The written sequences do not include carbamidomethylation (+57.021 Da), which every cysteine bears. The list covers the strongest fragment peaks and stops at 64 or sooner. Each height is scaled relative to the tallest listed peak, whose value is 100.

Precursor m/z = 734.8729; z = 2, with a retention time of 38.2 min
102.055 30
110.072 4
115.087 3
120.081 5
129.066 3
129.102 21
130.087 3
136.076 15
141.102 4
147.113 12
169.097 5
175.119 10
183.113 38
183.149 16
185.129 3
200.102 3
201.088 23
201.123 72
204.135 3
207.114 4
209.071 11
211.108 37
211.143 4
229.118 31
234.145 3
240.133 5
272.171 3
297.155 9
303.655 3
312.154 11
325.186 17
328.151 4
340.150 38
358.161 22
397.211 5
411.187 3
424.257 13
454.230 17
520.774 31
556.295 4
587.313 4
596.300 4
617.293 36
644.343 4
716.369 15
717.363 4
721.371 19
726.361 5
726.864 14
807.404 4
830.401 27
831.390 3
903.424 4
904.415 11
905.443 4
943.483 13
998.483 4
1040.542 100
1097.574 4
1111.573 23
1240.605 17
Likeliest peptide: EVEAPLNVYGYSK
Est. probability: 0.99
Modifications: none; Chemical formula: C67H101N15O22; Monoisotopic mass: 1467.7246 Da; Error: +4.5 ppm; Intensity explained: 74%; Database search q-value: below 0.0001; Precursor neutral mass: 1467.731 Da; Order not fixed by the main ion series: E1-V2, N7-V8
Fragment annotation:
y1 +K: 147.113
y2 +S: 234.145
y3 +Y: 397.211
y4 +G: 454.230
y5 +Y: 617.293
y7 +NV: 830.401
y8 +L: 943.483
y9 +P: 1040.542
y9^2+: 520.774
y10 +A: 1111.573
y10^2+: 556.295
b2 +EV: 229.118
b3 +E: 358.161
y1-H2O: 129.102
y1-NH3: 130.087
b2-H2O: 211.108
b3-H2O: 340.150
b4-H2O: 411.187
b9-NH3: 998.483
a1: 102.055
a2: 201.123
precursor-NH3^2+: 726.361
int. AP-CO: 141.102
int. AP: 169.097
int. PL-CO: 183.149
int. EA: 201.088
int. PL: 211.143
int. PLN: 325.186
int. PLNV: 424.257
int. PLNVYG: 644.343
immonium Y: 136.076

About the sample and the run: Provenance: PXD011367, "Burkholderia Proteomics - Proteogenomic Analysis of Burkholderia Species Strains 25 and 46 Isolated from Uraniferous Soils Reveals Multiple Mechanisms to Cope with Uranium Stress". The biological material was derived from Burkholderia sp. H5.7(2011). Recorded for this sample: strain: SRS-46; genome: SAMN08567954; material: cells; treatment: uranyl nitrate; dose: 1000 µM uranium; time: 1 day; medium: 4 M medium with 0.04% yeast extract. The protein sample was treated with trypsin for digestion. Acquisition was done on Q Exactive.